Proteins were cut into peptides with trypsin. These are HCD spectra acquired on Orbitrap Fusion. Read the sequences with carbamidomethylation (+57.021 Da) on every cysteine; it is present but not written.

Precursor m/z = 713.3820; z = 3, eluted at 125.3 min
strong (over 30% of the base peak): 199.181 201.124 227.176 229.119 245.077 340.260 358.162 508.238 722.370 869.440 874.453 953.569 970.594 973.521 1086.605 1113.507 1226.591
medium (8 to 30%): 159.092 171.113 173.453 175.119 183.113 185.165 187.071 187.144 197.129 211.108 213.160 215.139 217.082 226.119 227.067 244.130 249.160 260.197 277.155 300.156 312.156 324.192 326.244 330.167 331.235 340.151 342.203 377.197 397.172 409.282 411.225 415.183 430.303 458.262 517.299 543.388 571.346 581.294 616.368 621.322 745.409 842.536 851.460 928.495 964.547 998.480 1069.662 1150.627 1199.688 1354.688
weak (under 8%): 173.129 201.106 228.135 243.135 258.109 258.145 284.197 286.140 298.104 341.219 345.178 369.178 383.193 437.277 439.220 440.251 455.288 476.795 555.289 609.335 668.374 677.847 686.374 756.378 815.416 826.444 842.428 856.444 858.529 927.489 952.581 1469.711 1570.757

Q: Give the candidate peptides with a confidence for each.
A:
1) EVLILTDKIDEFTLMAMR (firm, 99%)

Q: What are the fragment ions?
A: 175.119: y1 | 201.124: a2 | 211.108: b2-H2O | 229.119: b2 | 312.156: LTD-H2O internal | 324.192: b3-H2O | 326.244: VLI internal | 330.167: LTD internal | 340.151: IDE-H2O internal | 342.203: b3 | 345.178: TDK internal | 358.162: IDE internal | 377.197: y3 | 437.277: b4-H2O | 455.288: b4 | 458.262: LTDK internal | 508.238: y4 | 621.322: y5 | 677.847: y11++ | 722.370: y6 | 842.428: y14++ | 869.440: y7 | 998.480: y8 | 1113.507: y9 | 1226.591: y10 | 1354.688: y11 | 1469.711: y12 | 1570.757: y13
Probably mixed in: ILLLVEEVGELAK/2 at m/z 713.43, with 227.176: b2 | 331.235: y3 | 340.260: b3 | 517.299: y5 | 616.368: y6 | 745.409: y7 | 874.453: y8 | 973.521: y9 | 1086.605: y10 | 1199.688: y11